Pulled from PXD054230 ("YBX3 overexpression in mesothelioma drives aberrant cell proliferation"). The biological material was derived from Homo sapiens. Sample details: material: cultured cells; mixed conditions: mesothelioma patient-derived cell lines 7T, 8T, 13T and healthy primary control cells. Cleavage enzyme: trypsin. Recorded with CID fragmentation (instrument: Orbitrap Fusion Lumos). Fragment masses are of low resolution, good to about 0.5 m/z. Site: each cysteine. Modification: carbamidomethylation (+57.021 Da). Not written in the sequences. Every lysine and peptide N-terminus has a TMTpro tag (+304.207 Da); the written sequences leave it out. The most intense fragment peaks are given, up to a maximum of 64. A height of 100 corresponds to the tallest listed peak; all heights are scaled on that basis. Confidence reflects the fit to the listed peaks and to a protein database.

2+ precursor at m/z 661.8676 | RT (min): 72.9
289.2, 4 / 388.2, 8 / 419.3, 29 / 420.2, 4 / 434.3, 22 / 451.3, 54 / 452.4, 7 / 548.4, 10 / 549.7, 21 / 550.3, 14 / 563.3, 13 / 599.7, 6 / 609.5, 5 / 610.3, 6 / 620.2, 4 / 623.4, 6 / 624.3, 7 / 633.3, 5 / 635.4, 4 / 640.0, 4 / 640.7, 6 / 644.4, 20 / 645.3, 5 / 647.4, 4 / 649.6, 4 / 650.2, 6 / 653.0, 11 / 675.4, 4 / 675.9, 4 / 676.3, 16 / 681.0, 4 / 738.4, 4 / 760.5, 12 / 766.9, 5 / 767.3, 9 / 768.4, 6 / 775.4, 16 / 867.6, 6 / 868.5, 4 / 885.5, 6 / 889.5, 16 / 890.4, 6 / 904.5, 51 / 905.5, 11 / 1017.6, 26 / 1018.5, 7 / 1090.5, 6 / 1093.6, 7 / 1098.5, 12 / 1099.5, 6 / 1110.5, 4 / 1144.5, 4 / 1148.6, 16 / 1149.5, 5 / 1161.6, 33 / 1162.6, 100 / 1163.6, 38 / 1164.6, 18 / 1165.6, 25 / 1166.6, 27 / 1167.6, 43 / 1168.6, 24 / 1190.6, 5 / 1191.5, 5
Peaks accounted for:
y3: 419.3
y4: 548.4
y5: 647.4
y6: 760.5
y7: 889.5
b1: 434.3
b2: 563.3
b3: 676.3
b4: 775.4
b5: 904.5
b6: 1017.6
b7: 1148.6
y2-NH3: 289.2
prec-H2O 2+: 653.0
y3 iso1: 420.2
y7 iso1: 890.4
b5 iso1: 905.5
b6 iso1: 1018.5
b7 iso1: 1149.5
Rank 1: EEIVELMR [confident, 99%]
PTMs: only the fixed ones
Chemical formula: C51[13C]7H100N12[15N]2O18S
Calculated monoisotopic mass: 1321.7236 Da
Precursor mass error: -2.3 ppm
Intensity explained: 32%
Bond coverage: 7 of 7
Protein: Caspase-3 (CASP3, P42574)
Residues: 94-101
Species: Homo sapiens